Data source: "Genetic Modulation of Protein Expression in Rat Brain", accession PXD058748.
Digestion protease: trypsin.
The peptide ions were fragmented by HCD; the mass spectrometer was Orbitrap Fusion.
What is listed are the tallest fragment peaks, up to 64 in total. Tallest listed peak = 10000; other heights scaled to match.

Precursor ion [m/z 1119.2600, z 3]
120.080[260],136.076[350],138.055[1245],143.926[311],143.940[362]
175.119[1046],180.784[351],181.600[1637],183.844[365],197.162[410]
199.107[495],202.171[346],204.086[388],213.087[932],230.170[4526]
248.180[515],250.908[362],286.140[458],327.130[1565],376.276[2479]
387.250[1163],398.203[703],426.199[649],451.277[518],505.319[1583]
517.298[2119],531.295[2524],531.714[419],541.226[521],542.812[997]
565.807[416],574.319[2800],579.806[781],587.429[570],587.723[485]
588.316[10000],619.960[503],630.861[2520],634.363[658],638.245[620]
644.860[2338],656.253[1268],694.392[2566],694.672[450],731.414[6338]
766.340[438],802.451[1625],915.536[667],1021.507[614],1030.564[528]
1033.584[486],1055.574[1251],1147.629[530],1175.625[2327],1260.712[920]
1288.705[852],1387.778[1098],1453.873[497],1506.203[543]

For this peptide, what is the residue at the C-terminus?
Lysine, i.e. K.

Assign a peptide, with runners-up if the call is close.
(tmt)-K(tmt)GEQC(cam)NIVPDNVDDIVADLAPEEK(tmt) (confident)

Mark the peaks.
588.316 b6^2, 731.414 y4, 230.170 intact tag, 694.392 b8^2, 531.295 b5^2, 376.276 y1, 644.860 b7^2, 1175.625 b6, 802.451 y5, 505.319 y2, 327.130 int. PDN, 656.253 int. PDNVDD, 387.250 b3^2, 1387.778 b8, 213.087 int. PD, 1260.712 a7, 1288.705 b7, 579.806 b6-NH3^2, 915.536 y6, 634.363 y3, 426.199 int. VPDN, 587.429 b1, 1147.629 a6, 1030.564 y7, 541.226 int. PDNVD, 451.277 b4^2, 286.140 int. VAD

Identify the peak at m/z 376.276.
The peak at m/z 376.276 belongs to y1, i.e. the last residue (K), charge 1+.

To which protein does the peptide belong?
Spondin-1 (Spon1, P35446), residues 411 to 434 (shared; other genes: 1).

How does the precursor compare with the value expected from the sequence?
That is an error of -0.1 ppm, since the calculated m/z is 1119.2601.

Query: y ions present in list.
y1, y2, y3, y4, y5, y6 and y7.